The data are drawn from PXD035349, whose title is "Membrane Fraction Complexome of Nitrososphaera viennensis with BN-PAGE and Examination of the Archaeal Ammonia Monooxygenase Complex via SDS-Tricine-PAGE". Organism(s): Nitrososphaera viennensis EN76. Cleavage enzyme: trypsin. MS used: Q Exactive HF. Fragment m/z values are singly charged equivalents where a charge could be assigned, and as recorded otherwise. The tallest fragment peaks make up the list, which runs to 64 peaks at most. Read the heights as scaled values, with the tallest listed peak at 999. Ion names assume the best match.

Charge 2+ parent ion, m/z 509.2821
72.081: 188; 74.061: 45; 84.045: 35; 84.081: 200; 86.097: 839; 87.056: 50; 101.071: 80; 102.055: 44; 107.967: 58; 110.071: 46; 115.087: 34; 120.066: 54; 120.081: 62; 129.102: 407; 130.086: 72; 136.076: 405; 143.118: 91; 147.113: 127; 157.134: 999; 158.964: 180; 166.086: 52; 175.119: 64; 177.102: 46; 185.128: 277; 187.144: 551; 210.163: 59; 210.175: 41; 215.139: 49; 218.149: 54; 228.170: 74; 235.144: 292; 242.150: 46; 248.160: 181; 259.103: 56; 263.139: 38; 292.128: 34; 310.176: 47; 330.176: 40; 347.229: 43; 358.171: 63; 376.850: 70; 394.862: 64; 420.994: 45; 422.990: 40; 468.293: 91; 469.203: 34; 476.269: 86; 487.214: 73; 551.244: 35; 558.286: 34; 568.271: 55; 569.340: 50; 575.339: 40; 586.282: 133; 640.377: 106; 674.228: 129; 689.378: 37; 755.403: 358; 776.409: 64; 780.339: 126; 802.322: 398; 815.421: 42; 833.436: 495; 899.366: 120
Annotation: 120.066 (y1) | 248.160 (y2) | 347.229 (y3) | 476.269 (y4) | 575.339 (y5) | 689.378 (y6) | 776.409 (y7) | 833.436 (y8) | 185.128 (b2) | 242.150 (b3) | 102.055 (y1-18) | 815.421 (y8-18) | 157.134 (a2) | 259.103 (int. GSN) | 358.171 (int. GSNV) | 72.081 (V immonium) | 74.061 (T immonium) | 84.045 (E-18 immonium) | 84.081 (K-17 immonium) | 86.097 (L/I immonium) | 87.056 (N immonium)
Plausible peptides:
1. ALGSNVEVKT 99%
Modified residues: none; Calculated monoisotopic mass: 1016.5502 Da; Intensity explained: 44%; Cleavages seen: 8 of 9; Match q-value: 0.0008; Protein's organism: Nitrososphaera viennensis; Residues the ladder does not order: A1-L2